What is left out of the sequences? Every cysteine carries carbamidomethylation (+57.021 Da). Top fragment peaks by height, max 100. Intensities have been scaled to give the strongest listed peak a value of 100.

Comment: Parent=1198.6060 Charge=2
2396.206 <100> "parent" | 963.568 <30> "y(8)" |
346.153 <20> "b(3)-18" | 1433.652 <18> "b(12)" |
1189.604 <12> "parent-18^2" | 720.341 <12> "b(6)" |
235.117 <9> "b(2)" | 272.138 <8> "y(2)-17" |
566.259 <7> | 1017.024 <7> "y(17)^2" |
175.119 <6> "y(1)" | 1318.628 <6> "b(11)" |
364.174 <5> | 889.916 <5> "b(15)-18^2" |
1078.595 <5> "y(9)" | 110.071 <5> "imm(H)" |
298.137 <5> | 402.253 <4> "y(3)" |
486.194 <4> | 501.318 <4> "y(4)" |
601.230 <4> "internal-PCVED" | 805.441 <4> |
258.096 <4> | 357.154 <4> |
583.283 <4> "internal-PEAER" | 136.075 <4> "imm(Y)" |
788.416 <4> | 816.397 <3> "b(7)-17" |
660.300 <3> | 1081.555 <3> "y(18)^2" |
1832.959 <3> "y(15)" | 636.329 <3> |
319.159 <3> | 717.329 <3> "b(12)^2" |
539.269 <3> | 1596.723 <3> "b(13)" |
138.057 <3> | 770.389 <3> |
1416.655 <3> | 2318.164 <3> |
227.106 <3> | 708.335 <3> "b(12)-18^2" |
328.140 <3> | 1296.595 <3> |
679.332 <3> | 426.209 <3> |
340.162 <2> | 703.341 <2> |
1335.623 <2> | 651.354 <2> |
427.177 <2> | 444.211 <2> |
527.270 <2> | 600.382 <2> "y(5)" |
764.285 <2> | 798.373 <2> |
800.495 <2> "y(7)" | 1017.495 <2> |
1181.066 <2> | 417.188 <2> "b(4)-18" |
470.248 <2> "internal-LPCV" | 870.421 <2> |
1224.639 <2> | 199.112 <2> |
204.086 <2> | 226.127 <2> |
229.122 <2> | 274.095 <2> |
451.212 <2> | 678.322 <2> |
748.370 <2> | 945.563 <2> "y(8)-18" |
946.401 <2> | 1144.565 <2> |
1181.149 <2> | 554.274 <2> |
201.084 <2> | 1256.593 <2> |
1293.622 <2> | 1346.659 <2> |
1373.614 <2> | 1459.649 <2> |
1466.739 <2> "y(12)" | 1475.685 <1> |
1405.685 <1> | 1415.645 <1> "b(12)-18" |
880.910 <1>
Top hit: HPEAERLPCVEDYLSVVLNR
Confidence: 99%
Other contenders: none close
Calculated monoisotopic mass: 2395.1954 Da | Precursor error: +0.8 ppm | Matched intensity: 68% | Backbone bonds with an ion: 12 of 19 | Source protein: Albumin (ALB, P49065) | Protein positions: 464-483 | Protein's organism: Oryctolagus cuniculus

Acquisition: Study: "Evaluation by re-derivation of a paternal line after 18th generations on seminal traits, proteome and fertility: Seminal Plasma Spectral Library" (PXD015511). Origin (species): Oryctolagus cuniculus. Recorded for this sample: strain: paternal line R; material: seminal plasma; extract: 1D SDS-PAGE gel slices, in-gel trypsin digest. Peptides were produced with trypsin as the protease. What were the spectra measured on? TripleTOF 5600.